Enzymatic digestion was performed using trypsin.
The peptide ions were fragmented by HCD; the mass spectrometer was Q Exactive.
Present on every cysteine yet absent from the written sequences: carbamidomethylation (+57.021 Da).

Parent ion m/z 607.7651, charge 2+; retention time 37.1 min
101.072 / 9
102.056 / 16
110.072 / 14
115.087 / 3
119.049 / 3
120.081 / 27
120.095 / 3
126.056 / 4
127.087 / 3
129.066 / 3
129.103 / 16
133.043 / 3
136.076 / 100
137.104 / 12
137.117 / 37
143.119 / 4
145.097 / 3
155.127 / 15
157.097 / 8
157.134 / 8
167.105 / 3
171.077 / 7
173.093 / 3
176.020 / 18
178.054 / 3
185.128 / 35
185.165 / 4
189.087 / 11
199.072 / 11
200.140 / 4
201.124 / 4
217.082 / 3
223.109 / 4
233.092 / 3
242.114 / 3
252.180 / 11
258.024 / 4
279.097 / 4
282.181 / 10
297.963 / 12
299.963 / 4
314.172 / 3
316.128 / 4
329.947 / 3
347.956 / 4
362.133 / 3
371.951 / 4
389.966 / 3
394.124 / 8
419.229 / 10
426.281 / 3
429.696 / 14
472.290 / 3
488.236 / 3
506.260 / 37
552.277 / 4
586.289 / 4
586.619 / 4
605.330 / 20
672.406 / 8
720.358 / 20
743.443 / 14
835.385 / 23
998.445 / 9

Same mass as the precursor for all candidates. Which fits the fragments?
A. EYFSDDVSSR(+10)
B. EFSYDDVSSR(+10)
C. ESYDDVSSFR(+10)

C
The number of matched b and y ions is 1 for A, 1 for B and 8 for C.

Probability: 99%
Ions assigned:
m/z 102.056: a1
m/z 120.081: Imm-F
m/z 136.076: Imm-Y
m/z 185.128: y1
m/z 189.087: a2
m/z 199.072: b2-18
m/z 217.082: b2
m/z 279.097: internal-YD
m/z 362.133: b3-18
m/z 394.124: internal-YDD
m/z 419.229: y3
m/z 506.260: y4
m/z 605.330: y5
m/z 720.358: y6
m/z 835.385: y7
m/z 998.445: y8